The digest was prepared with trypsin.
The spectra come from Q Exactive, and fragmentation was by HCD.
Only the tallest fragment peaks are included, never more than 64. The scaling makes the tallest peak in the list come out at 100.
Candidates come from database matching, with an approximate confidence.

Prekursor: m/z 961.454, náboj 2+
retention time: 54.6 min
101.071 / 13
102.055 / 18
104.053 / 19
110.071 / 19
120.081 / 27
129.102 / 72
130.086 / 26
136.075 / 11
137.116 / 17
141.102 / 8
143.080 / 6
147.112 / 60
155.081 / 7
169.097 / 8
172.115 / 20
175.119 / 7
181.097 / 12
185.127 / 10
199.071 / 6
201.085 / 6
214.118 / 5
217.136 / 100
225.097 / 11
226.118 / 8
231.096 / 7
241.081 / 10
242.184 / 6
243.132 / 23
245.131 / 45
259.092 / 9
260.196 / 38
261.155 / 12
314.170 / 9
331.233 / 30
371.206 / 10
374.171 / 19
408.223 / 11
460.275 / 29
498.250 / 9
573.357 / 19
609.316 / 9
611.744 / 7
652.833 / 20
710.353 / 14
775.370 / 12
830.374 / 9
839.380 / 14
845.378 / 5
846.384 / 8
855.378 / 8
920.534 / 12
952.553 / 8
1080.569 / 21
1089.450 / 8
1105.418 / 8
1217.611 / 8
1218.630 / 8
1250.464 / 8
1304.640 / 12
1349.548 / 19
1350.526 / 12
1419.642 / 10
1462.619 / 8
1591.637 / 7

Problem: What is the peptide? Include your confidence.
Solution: MIEEN(deam)SHC(cam)TFVIEALK
P(correct): 0.99

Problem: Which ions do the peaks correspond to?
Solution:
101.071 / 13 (n/a)
102.055 / 18 (immonium E)
104.053 / 19 (immonium M)
110.071 / 19 (immonium H)
120.081 / 27 (immonium F)
129.102 / 72 (y1-H2O)
130.086 / 26 (y1-NH3)
136.075 / 11 (n/a)
137.116 / 17 (n/a)
141.102 / 8 (n/a)
143.080 / 6 (n/a)
147.112 / 60 (y1)
155.081 / 7 (n/a)
169.097 / 8 (n/a)
172.115 / 20 (n/a)
175.119 / 7 (n/a)
181.097 / 12 (n/a)
185.127 / 10 (int(AL))
199.071 / 6 (n/a)
201.085 / 6 (int(EA))
214.118 / 5 (n/a)
217.136 / 100 (a2)
225.097 / 11 (int(SH))
226.118 / 8 (n/a)
231.096 / 7 (int(EE-CO))
241.081 / 10 (int(EE-H2O))
242.184 / 6 (y2-H2O)
243.132 / 23 (int(IE))
245.131 / 45 (b2)
259.092 / 9 (int(EE))
260.196 / 38 (y2)
261.155 / 12 (n/a)
314.170 / 9 (int(IEA))
331.233 / 30 (y3)
371.206 / 10 (n/a)
374.171 / 19 (b3)
408.223 / 11 (n/a)
460.275 / 29 (y4)
498.250 / 9 (n/a)
573.357 / 19 (y5)
609.316 / 9 (y10²⁺)
611.744 / 7 (n/a)
652.833 / 20 (y11²⁺)
710.353 / 14 (y12²⁺)
775.370 / 12 (n/a)
830.374 / 9 (y14-H2O²⁺)
839.380 / 14 (y14²⁺)
845.378 / 5 (n/a)
846.384 / 8 (n/a)
855.378 / 8 (n/a)
920.534 / 12 (y8)
952.553 / 8 (n/a)
1080.569 / 21 (y9)
1089.450 / 8 (n/a)
1105.418 / 8 (n/a)
1217.611 / 8 (y10)
1218.630 / 8 (n/a)
1250.464 / 8 (b10)
1304.640 / 12 (y11)
1349.548 / 19 (b11)
1350.526 / 12 (n/a)
1419.642 / 10 (n/a)
1462.619 / 8 (b12)
1591.637 / 7 (n/a)

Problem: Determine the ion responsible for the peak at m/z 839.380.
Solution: That's y14²⁺ at m/z 839.380, in other words the last 14 residues (EENSHCTFVIEALK), charge 2+.

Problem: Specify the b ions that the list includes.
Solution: b2, b3, b10, b11 and b12.

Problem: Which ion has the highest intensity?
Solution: The m/z 217.136 peak is a2, meaning the first 2 residues (MI), charge 1+, minus CO.